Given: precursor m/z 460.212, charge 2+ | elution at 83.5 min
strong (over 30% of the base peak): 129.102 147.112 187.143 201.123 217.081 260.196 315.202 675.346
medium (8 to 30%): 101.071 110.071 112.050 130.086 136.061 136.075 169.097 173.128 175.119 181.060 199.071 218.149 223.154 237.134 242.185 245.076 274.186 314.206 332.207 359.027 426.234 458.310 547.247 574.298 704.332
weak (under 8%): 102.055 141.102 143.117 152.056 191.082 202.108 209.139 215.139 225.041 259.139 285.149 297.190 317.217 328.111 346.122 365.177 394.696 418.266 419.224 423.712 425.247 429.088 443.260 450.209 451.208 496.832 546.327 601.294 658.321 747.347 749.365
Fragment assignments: 147.112 y1 +K, 218.149 y2 +A, 315.202 y3 +P, 443.260 y4 +Q, 574.298 y5 +M, 675.346 y6 +T, 245.076 b2 +DE, 346.122 b3 +T, 129.102 y1-H2O, 130.086 y1-NH3, 201.123 y2-NH3, 297.190 y3-H2O, 425.247 y4-H2O, 426.234 y4-NH3, 658.321 y6-NH3, 328.111 b3-H2O, 217.081 a2, 451.208 precursor-H2O++, 141.102 internal PA-CO, 169.097 internal PA, 101.071 imm Q, 102.055 imm E
Candidate peptides:
- DETMQPAK | 99%
Modifications: none
Bond coverage: 6 of 7
From protein: Serine/threonine-protein kinase 4 (STK4, Q13043)
Species: Homo sapiens
Measured neutral mass: 918.409 Da

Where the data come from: Organism(s): Homo sapiens. The sample: extract: multidrug inhibitor bead kinase enrichment; method: 2 m monolithic silica-C18 column, Q Exactive. Digestion was done with trypsin. Fragmentation: HCD.